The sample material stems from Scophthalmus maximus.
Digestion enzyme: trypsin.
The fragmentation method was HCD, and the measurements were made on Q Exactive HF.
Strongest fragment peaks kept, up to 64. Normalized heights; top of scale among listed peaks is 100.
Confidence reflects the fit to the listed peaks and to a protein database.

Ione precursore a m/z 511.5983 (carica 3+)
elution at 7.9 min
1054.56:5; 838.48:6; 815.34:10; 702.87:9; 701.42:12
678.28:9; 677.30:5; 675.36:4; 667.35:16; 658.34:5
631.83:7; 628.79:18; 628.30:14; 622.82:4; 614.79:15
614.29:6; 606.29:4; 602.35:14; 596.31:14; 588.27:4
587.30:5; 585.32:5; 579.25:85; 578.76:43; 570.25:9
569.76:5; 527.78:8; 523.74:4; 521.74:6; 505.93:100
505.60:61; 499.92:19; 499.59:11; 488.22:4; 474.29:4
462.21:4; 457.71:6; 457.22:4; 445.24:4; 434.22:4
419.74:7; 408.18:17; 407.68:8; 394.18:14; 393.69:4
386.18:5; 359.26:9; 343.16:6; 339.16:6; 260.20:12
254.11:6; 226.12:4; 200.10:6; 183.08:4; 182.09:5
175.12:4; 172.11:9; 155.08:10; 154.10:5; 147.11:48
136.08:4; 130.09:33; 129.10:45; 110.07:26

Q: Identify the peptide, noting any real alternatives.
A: QAAAHTDHVQDVLK
P(correct): 0.99

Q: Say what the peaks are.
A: 147.11: y1 +K; 260.20: y2 +L; 359.26: y3 +V; 474.29: y4 +D; 602.35: y5 +Q; 701.42: y6 +V; 838.48: y7 +H; 419.74: y7²⁺; 1054.56: y9 +TD; 527.78: y9²⁺; 596.31: y10²⁺ +H; 631.83: y11²⁺ +A; 667.35: y12²⁺ +A; 445.24: y12³⁺; 702.87: y13²⁺ +A; 200.10: b2 +QA; 129.10: y1-H2O; 130.09: y1-NH3; 585.32: y5-NH3; 587.30: y10-H2O²⁺; 622.82: y11-H2O²⁺; 658.34: y12-H2O²⁺; 182.09: b2-H2O; 183.08: b2-NH3; 254.11: b3-NH3; 462.21: b5-NH3; 677.30: b7-H2O; 678.28: b7-NH3; 339.16: b7-H2O²⁺; 815.34: b8-NH3; 407.68: b8-H2O²⁺; 408.18: b8-NH3²⁺; 457.22: b9-H2O²⁺; 457.71: b9-NH3²⁺; 521.74: b10-NH3²⁺; 578.76: b11-H2O²⁺; 579.25: b11-NH3²⁺; 628.30: b12-H2O²⁺; 628.79: b12-NH3²⁺; 172.11: a2; 505.60: p-H2O³⁺; 505.93: p-NH3³⁺; 343.16: int(VQD); 110.07: Imm-H